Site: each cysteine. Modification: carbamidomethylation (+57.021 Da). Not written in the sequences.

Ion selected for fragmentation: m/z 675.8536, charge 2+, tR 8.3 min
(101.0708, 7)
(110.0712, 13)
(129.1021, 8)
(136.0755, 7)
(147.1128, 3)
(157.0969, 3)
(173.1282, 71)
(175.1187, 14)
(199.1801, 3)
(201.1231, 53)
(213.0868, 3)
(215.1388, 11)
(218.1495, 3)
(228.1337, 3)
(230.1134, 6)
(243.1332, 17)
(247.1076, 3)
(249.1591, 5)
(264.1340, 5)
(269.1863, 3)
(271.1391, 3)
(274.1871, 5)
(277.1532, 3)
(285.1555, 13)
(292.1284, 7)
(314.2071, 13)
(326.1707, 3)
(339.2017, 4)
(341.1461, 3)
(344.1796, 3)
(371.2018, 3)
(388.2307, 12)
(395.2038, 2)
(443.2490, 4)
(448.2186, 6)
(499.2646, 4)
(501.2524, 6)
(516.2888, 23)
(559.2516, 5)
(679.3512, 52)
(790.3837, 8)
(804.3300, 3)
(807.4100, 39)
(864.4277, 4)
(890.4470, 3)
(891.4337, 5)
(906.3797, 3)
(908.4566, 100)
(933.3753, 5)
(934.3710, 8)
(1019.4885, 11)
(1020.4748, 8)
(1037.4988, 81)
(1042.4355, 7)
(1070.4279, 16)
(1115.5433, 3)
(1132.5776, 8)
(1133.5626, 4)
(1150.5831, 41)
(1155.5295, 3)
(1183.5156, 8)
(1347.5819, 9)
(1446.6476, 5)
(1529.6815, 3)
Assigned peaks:
908.4566 y7
1037.4988 y8
173.1282 a2
201.1231 b2
679.3512 y5
1150.5831 y9
807.4100 y6
516.2888 y4
243.1332 internal-LE
175.1187 y1
314.2071 b3
388.2307 y3
1019.4885 y8-H2O
215.1388 internal-LE-CO
1020.4748 y8-NH3
790.3837 y6-NH3
1132.5776 y9-H2O
292.1284 internal-QY
136.0755 Y immonium
101.0708 Q immonium
230.1134 internal-TQ
891.4337 y7-NH3
274.1871 y2
264.1340 internal-QY-CO
499.2646 y4-NH3
1133.5626 y9-NH3
443.2490 b4
371.2018 y3-NH3
326.1707 internal-LET-H2O
344.1796 internal-LET
890.4470 y7-H2O
Sequence: SLLETQYQNVR
ID confidence: very strong
PTMs: none; Monoisotopic mass: 1349.6939 Da

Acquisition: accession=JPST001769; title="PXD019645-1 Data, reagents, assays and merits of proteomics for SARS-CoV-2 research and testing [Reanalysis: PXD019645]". Protease: trypsin. Tandem mass spectra were obtained on Orbitrap Fusion Lumos.